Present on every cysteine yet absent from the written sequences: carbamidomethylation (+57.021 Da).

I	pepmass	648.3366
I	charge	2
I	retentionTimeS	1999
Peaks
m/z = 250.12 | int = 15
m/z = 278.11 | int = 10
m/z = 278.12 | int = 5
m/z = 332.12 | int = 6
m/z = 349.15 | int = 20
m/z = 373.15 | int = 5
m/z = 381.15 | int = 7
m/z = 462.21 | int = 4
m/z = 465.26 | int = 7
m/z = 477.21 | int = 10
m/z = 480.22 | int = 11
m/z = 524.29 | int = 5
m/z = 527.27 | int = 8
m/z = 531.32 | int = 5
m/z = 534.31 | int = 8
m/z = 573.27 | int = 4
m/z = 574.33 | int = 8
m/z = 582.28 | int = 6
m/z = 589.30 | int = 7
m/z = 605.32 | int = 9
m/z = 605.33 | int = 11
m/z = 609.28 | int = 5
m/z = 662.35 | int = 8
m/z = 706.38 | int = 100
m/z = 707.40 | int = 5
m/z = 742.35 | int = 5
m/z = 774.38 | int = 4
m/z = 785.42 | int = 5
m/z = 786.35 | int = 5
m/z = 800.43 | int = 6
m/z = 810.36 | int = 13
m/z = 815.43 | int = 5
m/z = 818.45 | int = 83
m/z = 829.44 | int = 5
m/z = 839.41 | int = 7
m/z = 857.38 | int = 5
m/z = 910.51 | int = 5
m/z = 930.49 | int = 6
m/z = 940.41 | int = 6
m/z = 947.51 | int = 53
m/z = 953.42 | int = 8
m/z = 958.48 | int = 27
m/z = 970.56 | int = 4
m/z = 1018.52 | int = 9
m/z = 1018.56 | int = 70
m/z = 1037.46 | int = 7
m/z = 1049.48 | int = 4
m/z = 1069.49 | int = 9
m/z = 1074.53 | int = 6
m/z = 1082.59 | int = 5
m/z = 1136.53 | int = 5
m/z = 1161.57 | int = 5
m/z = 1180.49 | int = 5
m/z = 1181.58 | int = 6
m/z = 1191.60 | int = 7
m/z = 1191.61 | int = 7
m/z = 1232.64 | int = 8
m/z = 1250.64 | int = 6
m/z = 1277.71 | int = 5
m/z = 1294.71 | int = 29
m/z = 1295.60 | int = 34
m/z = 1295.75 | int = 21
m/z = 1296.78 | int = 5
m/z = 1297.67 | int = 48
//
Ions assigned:
605.32: y5
706.38: y6
947.51: y8
1018.56: y9
278.11: b2
349.15: b3
477.21: b4
930.49: y8-NH3
465.26: y8-H2O^2
332.12: b3-NH3
573.27: b5-NH3
774.38: b7-H2O
250.12: a2
Ranking:
1. NYAQITTLTDR	99%
Calculated monoisotopic mass: 1294.6517 Da; Bond coverage: 5 of 10; Taxon: Chryseobacterium nematophagum; Precursor neutral mass: 1294.659 Da; Order taken from the database: N1-Y2, T7-R11

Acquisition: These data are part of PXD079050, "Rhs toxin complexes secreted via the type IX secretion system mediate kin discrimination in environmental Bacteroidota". Sample organism: Chryseobacterium nematophagum. Recorded for this sample: material: culture supernatant (secreted proteins); time: overnight culture; extract: TCA precipitation. The proteins underwent trypsin digestion. The peptides were measured on timsTOF HT.